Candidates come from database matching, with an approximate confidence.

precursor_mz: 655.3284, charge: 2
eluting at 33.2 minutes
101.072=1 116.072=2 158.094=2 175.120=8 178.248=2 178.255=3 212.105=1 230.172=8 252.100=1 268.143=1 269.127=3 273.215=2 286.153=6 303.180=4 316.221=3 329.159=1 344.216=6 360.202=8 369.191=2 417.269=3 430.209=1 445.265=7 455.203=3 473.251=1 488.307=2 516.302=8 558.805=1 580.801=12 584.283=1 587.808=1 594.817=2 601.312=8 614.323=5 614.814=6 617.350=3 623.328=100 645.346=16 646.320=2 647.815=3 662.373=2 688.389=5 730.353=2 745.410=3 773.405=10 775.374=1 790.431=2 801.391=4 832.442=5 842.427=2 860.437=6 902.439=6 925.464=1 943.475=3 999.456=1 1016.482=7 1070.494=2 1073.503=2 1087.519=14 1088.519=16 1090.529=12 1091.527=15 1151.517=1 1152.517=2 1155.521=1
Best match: [+229.1629]-NTAEQSM[+15.9949]QR
Confidence: 0.99
Chemical formula: C48[13C]4H89N16[15N]O20S; Share of listed intensity explained: 62%; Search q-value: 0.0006; Organism: Desulfitobacterium hafniense; Neutral mass: 1308.642 Da
What each peak is:
101.072=1(imm Q) 116.072=2(?) 158.094=2(y1-17) 175.120=8(y1) 178.248=2(?) 178.255=3(?) 212.105=1(?) 230.172=8(tag ion) 252.100=1(?) 268.143=1(?) 269.127=3(y4(2+)) 273.215=2(?) 286.153=6(y2-17) 303.180=4(y2) 316.221=3(a1) 329.159=1(?) 344.216=6(b1) 360.202=8(?) 369.191=2(?) 417.269=3(a2) 430.209=1(?) 445.265=7(b2) 455.203=3(?) 473.251=1(y4-64) 488.307=2(a3) 516.302=8(b3) 558.805=1(?) 580.801=12(?) 584.283=1(?) 587.808=1(?) 594.817=2(?) 601.312=8(y5-64) 614.323=5(?) 614.814=6(?) 617.350=3(a4) 623.328=100(p-64(2+)) 645.346=16(b4) 646.320=2(p-18(2+)) 647.815=3(?) 662.373=2(?) 688.389=5(?) 730.353=2(y6-64) 745.410=3(a5) 773.405=10(b5) 775.374=1(?) 790.431=2(?) 801.391=4(y7-64) 832.442=5(a6) 842.427=2(b6-18) 860.437=6(b6) 902.439=6(y8-64) 925.464=1(?) 943.475=3(b7-64) 999.456=1(?) 1016.482=7(?) 1070.494=2(?) 1073.503=2(?) 1087.519=14(?) 1088.519=16(?) 1090.529=12(?) 1091.527=15(?) 1151.517=1(?) 1152.517=2(?) 1155.521=1(?)

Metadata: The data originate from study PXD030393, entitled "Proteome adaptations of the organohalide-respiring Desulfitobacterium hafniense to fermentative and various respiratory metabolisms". This sample is of Desulfitobacterium hafniense DCB-2 origin. Sample conditions: strain: DCB-2; material: cells; extract: OFF-Gel peptide fraction; fraction: 07. Protease for the digest: trypsin. These are HCD spectra acquired on Orbitrap Fusion Lumos.